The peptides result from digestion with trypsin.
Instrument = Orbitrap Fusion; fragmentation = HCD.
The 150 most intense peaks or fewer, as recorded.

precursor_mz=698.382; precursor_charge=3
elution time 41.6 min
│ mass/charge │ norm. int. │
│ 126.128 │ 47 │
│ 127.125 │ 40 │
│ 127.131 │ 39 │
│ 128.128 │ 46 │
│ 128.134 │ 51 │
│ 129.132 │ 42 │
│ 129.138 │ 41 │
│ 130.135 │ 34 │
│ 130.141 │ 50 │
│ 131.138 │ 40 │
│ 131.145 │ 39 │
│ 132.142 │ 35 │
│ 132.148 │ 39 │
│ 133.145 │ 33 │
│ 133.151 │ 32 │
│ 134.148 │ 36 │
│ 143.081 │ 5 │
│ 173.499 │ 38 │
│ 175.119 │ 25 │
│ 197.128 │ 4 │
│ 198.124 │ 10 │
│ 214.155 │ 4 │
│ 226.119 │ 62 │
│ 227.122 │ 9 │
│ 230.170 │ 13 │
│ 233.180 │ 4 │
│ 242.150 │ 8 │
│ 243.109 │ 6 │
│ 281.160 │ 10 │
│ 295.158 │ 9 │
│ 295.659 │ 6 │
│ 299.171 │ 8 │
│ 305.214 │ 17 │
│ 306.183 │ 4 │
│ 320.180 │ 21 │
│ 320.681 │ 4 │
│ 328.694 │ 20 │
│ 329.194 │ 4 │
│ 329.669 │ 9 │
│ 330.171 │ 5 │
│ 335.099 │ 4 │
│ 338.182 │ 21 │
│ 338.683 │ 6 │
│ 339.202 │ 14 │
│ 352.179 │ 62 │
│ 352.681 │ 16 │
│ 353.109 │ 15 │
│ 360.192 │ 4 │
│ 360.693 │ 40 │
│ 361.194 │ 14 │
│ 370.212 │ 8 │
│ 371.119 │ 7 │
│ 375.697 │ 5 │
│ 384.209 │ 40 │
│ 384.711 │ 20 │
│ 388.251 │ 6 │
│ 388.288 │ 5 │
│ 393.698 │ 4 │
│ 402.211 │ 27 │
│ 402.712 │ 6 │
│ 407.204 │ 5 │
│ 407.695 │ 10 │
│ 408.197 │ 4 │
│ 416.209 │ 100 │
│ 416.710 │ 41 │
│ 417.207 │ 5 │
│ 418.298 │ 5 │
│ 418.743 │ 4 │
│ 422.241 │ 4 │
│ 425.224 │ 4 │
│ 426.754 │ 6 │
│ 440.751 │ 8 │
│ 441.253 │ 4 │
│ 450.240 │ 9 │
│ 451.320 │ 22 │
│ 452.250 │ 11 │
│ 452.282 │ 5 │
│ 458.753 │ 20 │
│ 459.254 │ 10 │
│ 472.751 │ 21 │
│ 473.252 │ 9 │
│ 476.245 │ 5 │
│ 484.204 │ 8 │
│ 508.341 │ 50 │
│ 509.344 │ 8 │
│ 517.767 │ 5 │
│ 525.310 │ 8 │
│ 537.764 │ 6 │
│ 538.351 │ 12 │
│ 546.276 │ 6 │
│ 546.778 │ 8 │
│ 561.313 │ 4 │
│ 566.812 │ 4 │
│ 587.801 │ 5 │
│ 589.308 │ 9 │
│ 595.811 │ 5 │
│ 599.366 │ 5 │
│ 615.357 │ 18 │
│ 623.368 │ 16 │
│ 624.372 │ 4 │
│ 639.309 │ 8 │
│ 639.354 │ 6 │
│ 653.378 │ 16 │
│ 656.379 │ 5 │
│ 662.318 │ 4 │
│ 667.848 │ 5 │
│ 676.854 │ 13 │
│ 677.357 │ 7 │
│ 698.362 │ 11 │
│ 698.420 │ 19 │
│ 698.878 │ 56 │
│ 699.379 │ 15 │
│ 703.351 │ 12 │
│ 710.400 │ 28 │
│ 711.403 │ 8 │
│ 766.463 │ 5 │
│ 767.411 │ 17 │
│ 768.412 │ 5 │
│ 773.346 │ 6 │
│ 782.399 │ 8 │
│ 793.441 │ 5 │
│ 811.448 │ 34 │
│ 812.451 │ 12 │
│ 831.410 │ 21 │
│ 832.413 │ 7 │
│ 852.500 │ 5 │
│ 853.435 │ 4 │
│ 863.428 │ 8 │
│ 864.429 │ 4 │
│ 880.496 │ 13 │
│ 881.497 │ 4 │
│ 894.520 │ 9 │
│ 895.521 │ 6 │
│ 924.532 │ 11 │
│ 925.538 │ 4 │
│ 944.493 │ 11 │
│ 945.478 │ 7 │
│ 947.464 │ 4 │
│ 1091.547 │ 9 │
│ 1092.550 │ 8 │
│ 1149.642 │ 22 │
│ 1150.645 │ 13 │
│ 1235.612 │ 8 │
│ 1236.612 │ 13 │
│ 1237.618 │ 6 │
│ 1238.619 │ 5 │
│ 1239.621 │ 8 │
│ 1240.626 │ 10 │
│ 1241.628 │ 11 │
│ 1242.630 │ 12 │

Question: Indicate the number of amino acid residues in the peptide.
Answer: 13 residues long.

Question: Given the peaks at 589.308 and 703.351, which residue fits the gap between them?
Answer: A difference of 114.043 is observed; it matches asparagine (N), residue mass 114.043.

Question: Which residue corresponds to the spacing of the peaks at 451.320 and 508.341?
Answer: The residue mass of glycine (G) is 57.021, which matches the gap of 57.021.

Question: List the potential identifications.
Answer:
#1 [TMTpro]-M[Oxidation]HNQIPQITSDGK[TMTpro]: 0.99

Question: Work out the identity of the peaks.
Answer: [(451.320, "y1+"), (508.341, "y2+"), (623.368, "y3+"), (710.400, "y4+"), (811.448, "y5+"), (924.532, "y6+"), (1149.642, "y8+"), (452.250, "b1+"), (589.308, "b2+"), (295.158, "b2++"), (703.351, "b3+"), (352.179, "b3++"), (831.410, "b4+"), (416.209, "b4++"), (944.493, "b5+"), (472.751, "b5++"), (793.441, "y5-H2O+"), (566.812, "y8-NH3++"), (525.310, "b2-CH4SO+"), (639.354, "b3-CH4SO+"), (767.411, "b4-CH4SO+"), (407.204, "b4-H2O++"), (407.695, "b4-NH3++"), (880.496, "b5-CH4SO+"), (561.313, "a2+"), (339.202, "int. QIP"), (305.214, "whole tag"), (126.128, "reporter"), (127.125, "reporter"), (127.131, "reporter"), (128.128, "reporter"), (128.134, "reporter"), (129.132, "reporter"), (129.138, "reporter"), (130.135, "reporter"), (130.141, "reporter"), (131.138, "reporter"), (131.145, "reporter"), (132.142, "reporter"), (132.148, "reporter"), (133.145, "reporter"), (133.151, "reporter"), (134.148, "reporter"), (295.659, "b2++ iso1"), (352.681, "b3++ iso1"), (408.197, "b4-NH3++ iso1"), (416.710, "b4++ iso1"), (417.207, "b4++ iso2"), (473.252, "b5++ iso1"), (509.344, "y2+ iso1"), (624.372, "y3+ iso1"), (711.403, "y4+ iso1"), (768.412, "b4-CH4SO+ iso1"), (812.451, "y5+ iso1"), (832.413, "b4+ iso1"), (881.497, "b5-CH4SO+ iso1"), (925.538, "y6+ iso1"), (1150.645, "y8+ iso1")]

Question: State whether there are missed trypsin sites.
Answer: Missed sites: 0.

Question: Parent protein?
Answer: ATP-dependent RNA helicase DDX1 (Ddx1, Q641Y8), residues 387 to 399.

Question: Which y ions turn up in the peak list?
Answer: y1, y2, y3, y4, y5, y6 and y8.